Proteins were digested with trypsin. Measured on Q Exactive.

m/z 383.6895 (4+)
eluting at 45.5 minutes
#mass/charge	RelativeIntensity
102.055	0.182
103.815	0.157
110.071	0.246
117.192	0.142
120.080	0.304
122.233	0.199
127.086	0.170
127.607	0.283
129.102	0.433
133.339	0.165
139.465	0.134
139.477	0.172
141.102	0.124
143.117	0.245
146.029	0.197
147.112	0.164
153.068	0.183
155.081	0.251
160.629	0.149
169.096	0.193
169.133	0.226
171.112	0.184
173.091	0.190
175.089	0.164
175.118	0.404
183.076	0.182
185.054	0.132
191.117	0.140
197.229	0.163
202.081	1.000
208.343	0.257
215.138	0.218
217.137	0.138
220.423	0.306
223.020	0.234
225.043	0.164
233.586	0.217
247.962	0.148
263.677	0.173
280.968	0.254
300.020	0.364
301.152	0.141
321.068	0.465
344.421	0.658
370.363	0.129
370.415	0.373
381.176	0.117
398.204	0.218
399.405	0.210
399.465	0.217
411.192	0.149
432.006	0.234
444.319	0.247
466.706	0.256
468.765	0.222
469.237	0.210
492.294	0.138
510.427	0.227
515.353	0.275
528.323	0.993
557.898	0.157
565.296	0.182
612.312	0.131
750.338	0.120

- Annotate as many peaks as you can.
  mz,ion
102.055,imm E
175.118,y1
185.054,b2-NH3
202.081,b2
301.152,b3
381.176,b4-NH3
398.204,b4
411.192,y6²⁺
466.706,y7-H2O²⁺
469.237,b5
528.323,y4
565.296,b6-NH3
750.338,y5

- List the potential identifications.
  1) SNVPALEAC[+119.0041]PQKR	high

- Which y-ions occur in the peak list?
  y1, y4, y5 and y6.

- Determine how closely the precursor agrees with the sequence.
  Calculation gives m/z 383.6893, hence an error of +0.4 ppm.

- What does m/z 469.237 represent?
  The peak at m/z 469.237 comes from b5, that is, the first 5 residues (SNVPA), charge 1+.

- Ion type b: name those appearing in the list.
  b2, b3, b4 and b5.